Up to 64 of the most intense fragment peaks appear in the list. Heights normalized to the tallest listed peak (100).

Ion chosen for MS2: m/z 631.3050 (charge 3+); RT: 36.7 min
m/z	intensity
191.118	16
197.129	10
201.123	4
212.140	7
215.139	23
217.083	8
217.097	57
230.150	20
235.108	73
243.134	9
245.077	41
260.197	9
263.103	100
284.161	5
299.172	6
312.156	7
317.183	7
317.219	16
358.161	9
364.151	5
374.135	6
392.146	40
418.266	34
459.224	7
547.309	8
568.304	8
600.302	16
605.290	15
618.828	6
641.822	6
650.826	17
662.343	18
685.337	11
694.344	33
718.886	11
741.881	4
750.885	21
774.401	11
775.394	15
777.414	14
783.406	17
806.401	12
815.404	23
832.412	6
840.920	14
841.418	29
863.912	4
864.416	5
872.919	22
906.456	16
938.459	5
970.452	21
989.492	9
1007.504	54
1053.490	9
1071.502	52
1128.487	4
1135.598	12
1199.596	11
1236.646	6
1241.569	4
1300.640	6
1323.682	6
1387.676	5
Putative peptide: FDELSTKTEM(+15.99)FETGIK (high, 99%)
Elemental formula: C83H130N18O30S | Monoisotopic mass: 1890.8921 Da | Precursor mass error: +0.6 ppm | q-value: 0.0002 | Organism: Chlorobaculum tepidum
Assignments: y4-NH3²⁺ at 201.12 | TK-H2O internal at 212.14 | EL-CO internal at 215.14 | DE-CO internal at 217.08 | TK internal at 230.15 | a2 at 235.11 | EL internal at 243.13 | DE internal at 245.08 | y2 at 260.20 | b2 at 263.10 | STK-H2O internal at 299.17 | STK internal at 317.18 | y3 at 317.22 | DEL internal at 358.16 | a3 at 364.15 | b3-H2O at 374.14 | b3 at 392.15 | y4 at 418.27 | y5 at 547.31 | y10-CH4SO²⁺ at 568.30 | y10²⁺ at 600.30 | y11-CH4SO²⁺ at 618.83 | y11-H2O²⁺ at 641.82 | y11²⁺ at 650.83 | y12-CH4SO²⁺ at 662.34 | y12-H2O²⁺ at 685.34 | y12²⁺ at 694.34 | y13-CH4SO²⁺ at 718.89 | y13-H2O²⁺ at 741.88 | y13²⁺ at 750.89 | y7-CH4SO at 777.41 | y14-CH4SO²⁺ at 783.41 | y14-H2O²⁺ at 806.40 | y14²⁺ at 815.40 | y15-CH4SO²⁺ at 840.92 | y7 at 841.42 | y15-H2O²⁺ at 863.91 | y15-H2O²⁺ 13C at 864.42 | y15²⁺ at 872.92 | y8-CH4SO at 906.46 | y8 at 970.45 | y9-CH4SO at 1007.50 | y9-H2O at 1053.49 | y9 at 1071.50 | y10-CH4SO at 1135.60 | y10 at 1199.60 | y11-CH4SO at 1236.65 | y11 at 1300.64 | y12-CH4SO at 1323.68 | y12 at 1387.68

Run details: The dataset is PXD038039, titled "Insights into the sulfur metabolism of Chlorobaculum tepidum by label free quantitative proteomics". Source organism: Chlorobaculum tepidum TLS. Conditions of this sample: material: extracellular sulfur globules; time: 20 hours post incubation. Proteins were cut into peptides with trypsin. The fragments were produced by HCD.